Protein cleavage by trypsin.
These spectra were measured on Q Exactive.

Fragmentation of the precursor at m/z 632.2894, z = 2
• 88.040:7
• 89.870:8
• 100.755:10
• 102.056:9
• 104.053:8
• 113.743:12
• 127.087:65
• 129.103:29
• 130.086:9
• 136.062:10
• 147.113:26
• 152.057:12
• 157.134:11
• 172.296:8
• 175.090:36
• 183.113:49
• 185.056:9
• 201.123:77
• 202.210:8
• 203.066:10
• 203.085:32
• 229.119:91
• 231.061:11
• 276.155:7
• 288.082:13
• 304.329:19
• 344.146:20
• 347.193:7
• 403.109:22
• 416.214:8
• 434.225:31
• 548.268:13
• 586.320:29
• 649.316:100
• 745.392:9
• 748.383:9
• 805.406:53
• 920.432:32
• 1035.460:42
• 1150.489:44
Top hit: LDDDGVTNSAEK
Chance of being right: 99%
Mods: none
Chemical formula: C50H82N14O24
Theoretical neutral mass: 1262.5626 Da
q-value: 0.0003
Specificity: one end was not made by the enzyme
Order not shown by the fragments: none
Ion assignments:
• 88.040:7 = imm(D)
• 89.870:8 = unassigned
• 100.755:10 = unassigned
• 102.056:9 = imm(E)
• 104.053:8 = unassigned
• 113.743:12 = unassigned
• 127.087:65 = unassigned
• 129.103:29 = y1-18
• 130.086:9 = y1-17
• 136.062:10 = unassigned
• 147.113:26 = y1
• 152.057:12 = unassigned
• 157.134:11 = unassigned
• 172.296:8 = unassigned
• 175.090:36 = unassigned
• 183.113:49 = unassigned
• 185.056:9 = unassigned
• 201.123:77 = a2
• 202.210:8 = unassigned
• 203.066:10 = int. DD-28
• 203.085:32 = unassigned
• 229.119:91 = b2
• 231.061:11 = int. DD
• 276.155:7 = y2
• 288.082:13 = int. DDG
• 304.329:19 = unassigned
• 344.146:20 = b3
• 347.193:7 = y3
• 403.109:22 = int. DDDG
• 416.214:8 = y4-18
• 434.225:31 = y4
• 548.268:13 = y5
• 586.320:29 = unassigned
• 649.316:100 = y6
• 745.392:9 = unassigned
• 748.383:9 = y7
• 805.406:53 = y8
• 920.432:32 = y9
• 1035.460:42 = y10
• 1150.489:44 = y11